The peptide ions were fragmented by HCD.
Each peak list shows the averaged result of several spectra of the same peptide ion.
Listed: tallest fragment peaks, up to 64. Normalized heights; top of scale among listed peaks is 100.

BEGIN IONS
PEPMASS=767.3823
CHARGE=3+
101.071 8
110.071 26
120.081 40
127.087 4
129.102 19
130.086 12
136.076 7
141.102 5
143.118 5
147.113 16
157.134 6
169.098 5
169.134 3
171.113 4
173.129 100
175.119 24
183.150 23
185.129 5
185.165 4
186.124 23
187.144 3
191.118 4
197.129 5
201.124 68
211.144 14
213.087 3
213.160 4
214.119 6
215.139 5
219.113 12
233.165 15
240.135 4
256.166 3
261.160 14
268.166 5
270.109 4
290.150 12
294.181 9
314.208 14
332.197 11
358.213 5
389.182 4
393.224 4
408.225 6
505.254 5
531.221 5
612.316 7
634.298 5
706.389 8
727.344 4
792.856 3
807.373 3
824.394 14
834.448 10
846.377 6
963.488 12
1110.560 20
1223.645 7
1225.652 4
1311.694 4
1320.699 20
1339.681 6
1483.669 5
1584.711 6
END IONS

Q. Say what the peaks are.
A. 147.113: y1+ +K; 294.181: y2+ +F; 408.225: y3+ +N; 612.316: y5+ +GF; 727.344: y6+ +D; 824.394: y7+ +P; 1483.669: y13+; 1584.711: y14+ +T; 792.856: y14++; 201.124: b2+ +TV; 314.208: b3+ +L; 1225.652: b12+; 1339.681: b13+ +N; 129.102: y1-H2O+; 130.086: y1-NH3+; 807.373: y7-NH3+; 173.129: a2+; 1311.694: a13+; 157.134: internal-AL-CO; 185.129: internal-AL; 185.165: internal-VL-CO; 187.144: internal-LT-CO; 191.118: internal-FA-CO; 197.129: internal-LT-H2O; 213.087: internal-PD; 213.160: internal-VL; 215.139: internal-LT; 219.113: internal-FA; 233.165: internal-LF-CO; 256.166: internal-AAL; 261.160: internal-LF; 270.109: internal-PDG; 290.150: internal-FAA; 332.197: internal-LFA; 531.221: internal-PDGFN; 110.071: imm(H); 120.081: imm(F)

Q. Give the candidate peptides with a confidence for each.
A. TVLFAALTGSLENHPDGFNFK + a sodium ion in place of a proton (+21.982 Da) (site open)
Reliability: 99%
Not ruled out: none in contention

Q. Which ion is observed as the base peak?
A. m/z 173.129 is labelled a2+, which refers to the first 2 residues (TV), charge 1+, minus CO.